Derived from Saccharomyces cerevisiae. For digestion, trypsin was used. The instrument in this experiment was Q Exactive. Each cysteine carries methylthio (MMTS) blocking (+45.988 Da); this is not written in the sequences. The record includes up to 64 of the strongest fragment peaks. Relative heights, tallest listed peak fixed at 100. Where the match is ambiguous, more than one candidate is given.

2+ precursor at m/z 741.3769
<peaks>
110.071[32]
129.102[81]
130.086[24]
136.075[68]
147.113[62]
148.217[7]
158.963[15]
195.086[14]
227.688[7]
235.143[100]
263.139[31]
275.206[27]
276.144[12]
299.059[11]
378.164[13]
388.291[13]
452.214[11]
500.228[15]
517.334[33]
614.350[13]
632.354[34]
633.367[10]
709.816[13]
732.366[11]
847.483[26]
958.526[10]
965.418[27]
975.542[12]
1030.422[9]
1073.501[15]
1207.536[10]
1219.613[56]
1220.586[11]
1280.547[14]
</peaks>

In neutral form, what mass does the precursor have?
1480.739 Da = 2 × (m/z − 1.00728).

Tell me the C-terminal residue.
Lysine (K)

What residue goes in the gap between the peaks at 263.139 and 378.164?
Observed difference: 115.025. Matching residue: aspartate (D). Residue mass: 115.027.

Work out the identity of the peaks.
y1-H2O+ = 129.10, y1-NH3+ = 130.09, immonium Y = 136.08, y1+ = 147.11, a2+ = 235.14, b2+ = 263.14, y2+ = 275.21, b3+ = 378.16, y3+ = 388.29, y4+ = 517.33, y5-H2O+ = 614.35, y5+ = 632.35, precursor-H2O++ = 732.37, y7+ = 847.48, y8-NH3+ = 958.53, b8+ = 965.42, y8+ = 975.54, b10+ = 1207.54, y10+ = 1219.61

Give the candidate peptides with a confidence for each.
- YVDEQSKN[Deamidated]ELKK (confident, 99%)

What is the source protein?
Small ribosomal subunit protein uS9A (RPS16A, P0CX51), residues 96 to 107.

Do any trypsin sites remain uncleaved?
Cleavage was missed after K7 and K11, for a total of 2.

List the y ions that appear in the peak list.
y1, y2, y3, y4, y5, y7, y8 and y10.

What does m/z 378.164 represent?
The peak at m/z 378.164 is the ion b3+, which here means the first 3 residues (YVD), charge 1+.